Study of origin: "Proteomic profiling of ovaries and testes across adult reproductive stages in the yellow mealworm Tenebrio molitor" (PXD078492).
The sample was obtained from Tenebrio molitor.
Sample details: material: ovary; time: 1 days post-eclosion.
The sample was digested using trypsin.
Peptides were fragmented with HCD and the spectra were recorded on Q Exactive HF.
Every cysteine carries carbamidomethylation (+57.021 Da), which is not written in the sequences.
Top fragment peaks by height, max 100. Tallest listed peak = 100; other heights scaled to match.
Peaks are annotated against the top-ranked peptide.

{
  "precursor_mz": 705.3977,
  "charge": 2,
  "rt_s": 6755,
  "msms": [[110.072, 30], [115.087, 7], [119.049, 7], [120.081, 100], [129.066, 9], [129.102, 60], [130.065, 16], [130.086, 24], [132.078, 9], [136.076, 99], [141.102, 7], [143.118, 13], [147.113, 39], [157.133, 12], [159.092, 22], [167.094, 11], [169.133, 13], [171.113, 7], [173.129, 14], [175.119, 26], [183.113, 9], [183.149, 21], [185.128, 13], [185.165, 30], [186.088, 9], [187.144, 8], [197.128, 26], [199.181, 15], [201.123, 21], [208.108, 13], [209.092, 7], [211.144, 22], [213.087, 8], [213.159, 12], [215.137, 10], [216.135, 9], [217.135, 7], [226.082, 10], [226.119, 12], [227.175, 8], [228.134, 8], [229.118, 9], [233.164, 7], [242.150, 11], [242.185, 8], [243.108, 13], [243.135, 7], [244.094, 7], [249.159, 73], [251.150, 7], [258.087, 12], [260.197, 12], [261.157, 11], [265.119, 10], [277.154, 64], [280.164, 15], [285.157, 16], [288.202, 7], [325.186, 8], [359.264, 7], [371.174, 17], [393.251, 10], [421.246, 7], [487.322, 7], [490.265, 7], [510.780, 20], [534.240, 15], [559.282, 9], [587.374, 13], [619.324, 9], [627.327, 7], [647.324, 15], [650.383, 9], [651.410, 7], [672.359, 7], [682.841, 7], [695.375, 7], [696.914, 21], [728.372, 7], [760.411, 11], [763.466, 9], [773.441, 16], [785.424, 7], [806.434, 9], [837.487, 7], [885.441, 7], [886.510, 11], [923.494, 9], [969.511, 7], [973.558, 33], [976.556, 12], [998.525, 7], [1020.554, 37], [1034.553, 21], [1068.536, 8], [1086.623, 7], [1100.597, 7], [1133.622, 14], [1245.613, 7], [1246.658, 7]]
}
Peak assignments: 147.113: y1 +K; 261.157: y2 +N; 487.322: y4 +LL; 650.383: y5 +Y; 763.466: y6 +I; 923.494: y7 +C; 1020.554: y8 +P; 510.780: y8(2+); 1133.622: y9 +I; 277.154: b2 +IY; 647.324: b5 +IPC; 760.411: b6 +I; 129.102: y1-18; 130.086: y1-17; 1246.658: b10-17; 249.159: a2; 619.324: a5; 371.174: int IPC; 534.240: int YIPC; 136.076: immonium Y
Suggested sequence: IYIPCIYLLNK [near certain, 99%]
Calculated mass: 1408.7788 Da
Precursor mass error: +1.4 ppm
Backbone bonds with an ion: 8 of 10
Protein: Uncharacterized protein (GEV33_014461, A0A8J6H5M8)
Location: 1867-1877
Measured neutral mass: 1408.781 Da
Residues whose order the peaks leave open: I1-Y2
Looks chimeric with: QPVISIADLDVLK (2+), giving 226.119: b2; 260.197: y2; 325.186: b3; 359.264: y3; 587.374: y5; 773.441: y7; 973.558: y9